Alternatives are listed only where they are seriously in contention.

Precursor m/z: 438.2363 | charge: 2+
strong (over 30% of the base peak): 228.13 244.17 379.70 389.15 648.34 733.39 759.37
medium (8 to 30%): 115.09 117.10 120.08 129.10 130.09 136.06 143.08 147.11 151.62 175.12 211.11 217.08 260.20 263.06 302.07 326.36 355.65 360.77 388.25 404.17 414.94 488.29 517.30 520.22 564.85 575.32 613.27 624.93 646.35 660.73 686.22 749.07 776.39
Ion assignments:
ion	m/z
y1	147.11
y2	260.20
y3	388.25
y4	517.30
y5	648.34
y6	776.39
b2	228.13
y1-18	129.10
y1-17	130.09
y6-17	759.37
y6-18^2+	379.70
b2-17	211.11
internal QME	389.15
Top candidate: VQMEQLK
Estimated confidence: almost certain, 99%
Not ruled out: none
Modified residues: none; Elemental formula: C37H66N10O12S; Calculated monoisotopic mass: 874.4582 Da; Mass error: -0.2 ppm; Matched intensity: 47%; Cleavages seen: 6 of 6

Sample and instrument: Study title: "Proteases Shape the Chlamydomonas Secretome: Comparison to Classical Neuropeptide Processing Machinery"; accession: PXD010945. The sample was sourced from Chlamydomonas reinhardtii. The peptides result from digestion with trypsin. Spectra from Orbitrap Fusion.